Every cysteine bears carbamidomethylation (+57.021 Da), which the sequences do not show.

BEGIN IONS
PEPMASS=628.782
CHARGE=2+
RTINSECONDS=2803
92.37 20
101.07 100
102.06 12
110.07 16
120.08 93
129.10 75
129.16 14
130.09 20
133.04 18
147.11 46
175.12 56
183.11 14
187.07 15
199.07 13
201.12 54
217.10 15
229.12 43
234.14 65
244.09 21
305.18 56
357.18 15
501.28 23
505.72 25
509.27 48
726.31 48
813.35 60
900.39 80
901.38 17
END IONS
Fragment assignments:
| m/z | ion |
|---|---|
| 147.11 | y(1) |
| 234.14 | y(2) |
| 305.18 | y(3) |
| 509.27 | y(5) |
| 726.31 | y(7) |
| 813.35 | y(8) |
| 900.39 | y(9) |
| 229.12 | b(2) |
| 357.18 | b(3) |
| 129.10 | y(1)-H2O |
| 130.09 | y(1)-NH3 |
| 505.72 | y(10)-H2O++ |
| 201.12 | a(2) |
| 244.09 | internal DQ |
| 101.07 | immonium Q |
| 120.08 | immonium F |
| 133.04 | immonium C(cam) |
Best hit: LDQSSGCGFASK (confident)
Modified residues: only the fixed ones | Calculated mass: 1255.5503 Da | Intensity explained: 80% | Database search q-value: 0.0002 | Precursor neutral mass: 1255.549 Da | Order taken from the database: L1-D2, G6-C7, G8-F9

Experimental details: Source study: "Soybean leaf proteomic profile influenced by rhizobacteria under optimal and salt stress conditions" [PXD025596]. Material from Glycine max was analysed. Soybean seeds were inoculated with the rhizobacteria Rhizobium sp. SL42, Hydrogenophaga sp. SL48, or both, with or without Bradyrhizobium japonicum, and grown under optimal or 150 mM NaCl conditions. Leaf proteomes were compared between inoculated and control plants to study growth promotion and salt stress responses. Sample conditions: material: leaf; setting: growth chamber, vermiculite; time: 28 days after planting. The digest was prepared with trypsin. MS used: Q Exactive HF.